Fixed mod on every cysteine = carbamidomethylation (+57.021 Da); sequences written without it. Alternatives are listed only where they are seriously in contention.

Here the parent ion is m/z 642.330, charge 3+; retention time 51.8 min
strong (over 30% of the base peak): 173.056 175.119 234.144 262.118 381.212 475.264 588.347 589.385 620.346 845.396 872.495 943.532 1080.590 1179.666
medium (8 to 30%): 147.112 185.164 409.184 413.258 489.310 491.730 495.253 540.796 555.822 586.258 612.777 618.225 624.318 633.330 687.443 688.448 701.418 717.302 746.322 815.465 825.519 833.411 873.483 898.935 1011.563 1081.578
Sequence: KMEGHYVHAGNIIATQR
How sure: 99%
Other possibilities: none
PTMs: none; Elemental formula: C83H133N27O24S; Intensity explained: 47%; Bonds covered: 11 of 16; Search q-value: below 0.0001; From protein: Large ribosomal subunit protein bL27m (MRPL27, Q9P0M9); Organism: Homo sapiens; Precursor neutral mass: 1923.968 Da; Residues the ladder does not order: E3-Y6, A14-Q16
Fragment matches:
175.119	y1
475.264	y4
491.730	b8^2
540.796	y10^2
588.347	y5
612.777	b11^2
701.418	y6
746.322	b6
815.465	y7
833.411	y15^2
845.396	b7
872.495	y8
898.935	y16^2
943.532	y9
1080.590	y10
1179.666	y11

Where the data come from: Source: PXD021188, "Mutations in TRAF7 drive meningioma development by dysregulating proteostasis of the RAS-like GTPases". Sample species: Homo sapiens. Sample details: material: primary meningeal cells; extract: tryptic digest, total proteome. The enzyme used for digestion was trypsin. Spectra from Q Exactive HF.